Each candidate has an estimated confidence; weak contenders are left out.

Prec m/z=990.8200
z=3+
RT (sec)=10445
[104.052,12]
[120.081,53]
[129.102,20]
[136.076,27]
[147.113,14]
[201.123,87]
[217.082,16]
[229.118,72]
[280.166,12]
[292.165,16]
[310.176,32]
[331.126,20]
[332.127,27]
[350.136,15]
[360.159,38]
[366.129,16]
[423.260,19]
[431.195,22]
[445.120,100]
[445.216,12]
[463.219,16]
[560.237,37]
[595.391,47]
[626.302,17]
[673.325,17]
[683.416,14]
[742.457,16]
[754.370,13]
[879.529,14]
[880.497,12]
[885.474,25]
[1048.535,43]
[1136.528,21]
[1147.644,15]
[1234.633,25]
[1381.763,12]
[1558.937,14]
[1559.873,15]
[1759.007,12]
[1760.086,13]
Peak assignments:
mz,ion
147.113,y1 +K
310.176,y2 +Y
423.260,y3 +L
683.416,y5 +FL
885.474,y7 +SD
1048.535,y8 +Y
1234.633,y10 +SV
229.118,b2 +DI
360.159,b3 +M
431.195,b4 +A
560.237,b5 +E
673.325,b6 +I
1136.528,b10
129.102,y1-18
292.165,y2-18
201.123,a2
332.127,MAE internal
350.136,SDF internal
366.129,YSD internal
445.216,IMAE internal
463.219,SDFL internal
104.052,imm(M)
120.081,imm(F)
136.076,imm(Y)
What it could be:
  DIMAEIYKN[Deamidated]GPVEGAFSVYSDFLLYK: fairly high
Mods: deamidation on N9
Elemental formula: C139H204N28O42S
Precursor mass error: -0.9 ppm
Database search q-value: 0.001
From protein: Cathepsin B (CTSB, P07858)
Taxon: Homo sapiens

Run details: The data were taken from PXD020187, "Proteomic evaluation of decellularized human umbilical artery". Species: Homo sapiens. Proteins were proteolysed with trypsin. MS/MS on LTQ, fragmentation by HCD.